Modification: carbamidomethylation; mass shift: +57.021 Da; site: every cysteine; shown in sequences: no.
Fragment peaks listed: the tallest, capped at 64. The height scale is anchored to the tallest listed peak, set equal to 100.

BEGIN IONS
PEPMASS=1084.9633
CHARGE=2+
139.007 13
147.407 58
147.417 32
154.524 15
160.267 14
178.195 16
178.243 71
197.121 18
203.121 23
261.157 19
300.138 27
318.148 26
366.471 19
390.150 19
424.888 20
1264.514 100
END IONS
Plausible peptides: {"VMSLLDDMPEDTSETDENK": "low"}
Neutral mass: 2167.912 Da
Annotated peaks:
261.16 y2
1264.51 y11
318.15 b3
300.14 b3-H2O
203.12 a2

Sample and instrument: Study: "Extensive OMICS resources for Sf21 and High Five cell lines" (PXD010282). Organisms in this study: Spodoptera frugiperda and Trichoplusia ni. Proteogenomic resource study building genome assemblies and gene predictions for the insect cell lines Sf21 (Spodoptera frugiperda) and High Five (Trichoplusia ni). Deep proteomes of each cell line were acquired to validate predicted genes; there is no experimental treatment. The sample: strain: High Five; material: cells; extract: tryptic peptides, high pH reversed-phase prefractionated; method: MaxQuant Andromeda peak list, HCD FTMS. Protein cleavage by trypsin. Fragment m/z values are singly charged equivalents where a charge could be assigned, and as recorded otherwise.